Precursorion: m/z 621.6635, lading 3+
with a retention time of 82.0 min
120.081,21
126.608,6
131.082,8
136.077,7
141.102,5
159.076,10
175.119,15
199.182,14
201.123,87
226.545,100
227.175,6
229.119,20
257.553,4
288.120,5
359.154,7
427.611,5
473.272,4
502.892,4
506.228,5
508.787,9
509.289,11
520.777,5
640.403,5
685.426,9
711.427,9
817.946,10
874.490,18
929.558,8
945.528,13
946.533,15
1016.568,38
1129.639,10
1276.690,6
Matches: {"DISAEAFIAAYASHLKR": 0.90}
Calculated monoisotopic mass: 1861.9686 Da | Precursor mass error: +0.0 ppm | Share of listed intensity explained: 62% | Cleavages seen: 7 of 16 | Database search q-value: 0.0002 | Source protein: 40S ribosomal protein S19 (DAEQUDRAFT_661685, A0A165TUN6)
Matched peaks:
* 175.119 = y_1
* 711.427 = y_6
* 874.490 = y_7
* 945.528 = y_8
* 473.272 = y_8^2
* 1016.568 = y_9
* 508.787 = y_9^2
* 1129.639 = y_10
* 817.946 = y_15^2
* 229.119 = b_2
* 201.123 = a_2
* 131.082 = int(SA-CO)
* 159.076 = int(SA)
* 288.120 = int(SAE)
* 120.081 = F immonium
* 136.077 = Y immonium
* 509.289 = y_9^2 iso1
* 946.533 = y_8 iso1

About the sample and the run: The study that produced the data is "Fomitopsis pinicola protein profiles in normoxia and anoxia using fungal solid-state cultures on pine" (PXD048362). Organism: Fomitopsis pinicola. The protease here was trypsin. Measurements were performed with Orbitrap Exploris 480 as the instrument.